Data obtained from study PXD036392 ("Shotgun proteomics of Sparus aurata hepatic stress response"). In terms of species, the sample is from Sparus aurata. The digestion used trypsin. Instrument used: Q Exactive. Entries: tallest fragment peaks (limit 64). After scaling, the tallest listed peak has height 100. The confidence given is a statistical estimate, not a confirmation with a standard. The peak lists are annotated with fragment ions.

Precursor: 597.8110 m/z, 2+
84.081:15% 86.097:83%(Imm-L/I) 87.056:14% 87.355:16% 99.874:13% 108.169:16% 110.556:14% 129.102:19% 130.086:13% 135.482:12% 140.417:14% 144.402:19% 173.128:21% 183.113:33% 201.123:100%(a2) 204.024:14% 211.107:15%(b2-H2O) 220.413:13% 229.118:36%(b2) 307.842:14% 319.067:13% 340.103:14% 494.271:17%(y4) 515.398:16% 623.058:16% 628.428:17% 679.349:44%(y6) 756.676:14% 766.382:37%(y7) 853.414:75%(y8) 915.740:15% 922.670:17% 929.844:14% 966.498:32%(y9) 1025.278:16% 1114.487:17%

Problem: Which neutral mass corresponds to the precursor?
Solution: 1193.607 Da, from (m/z − 1.00728) × 2.

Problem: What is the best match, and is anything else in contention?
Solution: EVLSSGQGYVR [99%]

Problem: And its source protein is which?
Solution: Protein LYRIC (A0A671TYT4), residues 23 to 33.

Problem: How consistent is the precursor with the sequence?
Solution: The calculated m/z comes out at 597.8093, for an error of +2.8 ppm.

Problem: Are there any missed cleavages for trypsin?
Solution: There are none.